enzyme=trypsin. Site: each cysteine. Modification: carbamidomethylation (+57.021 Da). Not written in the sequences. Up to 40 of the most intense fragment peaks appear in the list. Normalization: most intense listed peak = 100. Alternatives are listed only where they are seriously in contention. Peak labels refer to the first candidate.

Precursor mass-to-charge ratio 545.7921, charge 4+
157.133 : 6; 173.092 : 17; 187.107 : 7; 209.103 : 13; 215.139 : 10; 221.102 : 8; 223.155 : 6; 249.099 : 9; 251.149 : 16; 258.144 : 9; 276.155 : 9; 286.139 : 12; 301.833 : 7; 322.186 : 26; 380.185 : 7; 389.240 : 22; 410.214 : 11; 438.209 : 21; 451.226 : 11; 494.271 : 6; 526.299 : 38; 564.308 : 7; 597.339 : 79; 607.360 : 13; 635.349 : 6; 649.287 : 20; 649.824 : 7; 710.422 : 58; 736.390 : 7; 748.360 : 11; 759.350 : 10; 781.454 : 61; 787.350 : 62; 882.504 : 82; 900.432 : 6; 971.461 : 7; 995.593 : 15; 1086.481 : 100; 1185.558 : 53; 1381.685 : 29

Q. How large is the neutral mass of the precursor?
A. The expression (m/z − 1.00728) × 4 evaluates to 2179.139 Da.

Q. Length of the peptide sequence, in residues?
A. 20 residues.

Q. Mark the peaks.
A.
276.155  y2
389.240  y3
526.299  y4
597.339  y5
710.422  y6
781.454  y7
882.504  y8
995.593  y9
173.092  b2
438.209  b4
787.350  b7
900.432  b8
971.461  b9
1086.481  b10
1185.558  b11
649.824  b12(2+)
258.144  y2-H2O
1381.685  b13-H2O
410.214  a4
759.350  a7
209.103  AH internal
215.139  LT internal
223.155  HI-CO internal
251.149  HI internal
286.139  ADV internal
322.186  HIA internal

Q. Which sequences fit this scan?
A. TAQHPDHIADVLTAIAHLEK
Reliability: secure